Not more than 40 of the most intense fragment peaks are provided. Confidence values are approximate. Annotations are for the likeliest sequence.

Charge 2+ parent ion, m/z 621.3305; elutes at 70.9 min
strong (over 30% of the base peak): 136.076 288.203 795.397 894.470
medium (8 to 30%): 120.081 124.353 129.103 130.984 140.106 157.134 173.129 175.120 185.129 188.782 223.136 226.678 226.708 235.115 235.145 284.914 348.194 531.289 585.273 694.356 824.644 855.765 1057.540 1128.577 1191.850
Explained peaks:
  136.076 Imm-Y
  795.397 y6
  288.203 y2
  894.470 y7
  185.129 b2
  1057.540 y8
  694.356 y5
  157.134 a2
  348.194 b3
  175.120 y1
  1128.577 y9
  531.289 y4
Candidate sequences:
* LAYVTYQDIR 99%
Modified residues: none; Formula: C57H88N14O17; Mass error: +1.0 ppm; Explained intensity: 65%; Cleavages seen: 8 of 9; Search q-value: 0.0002; Observed mass: 1240.646 Da; Order not shown by the fragments: Q7-D8

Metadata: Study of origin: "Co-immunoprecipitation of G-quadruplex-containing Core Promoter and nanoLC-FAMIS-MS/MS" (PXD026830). Sample: Homo sapiens. Conditions of this sample: strain: HEK293T; material: nuclear extract; extract: pull-down with biotinylated G4-containing core promoter DNA; treatment: TMPyP4; dose: 20 µM. Digestion enzyme: trypsin. Instrument: Orbitrap Exploris 480 (fragmentation by HCD).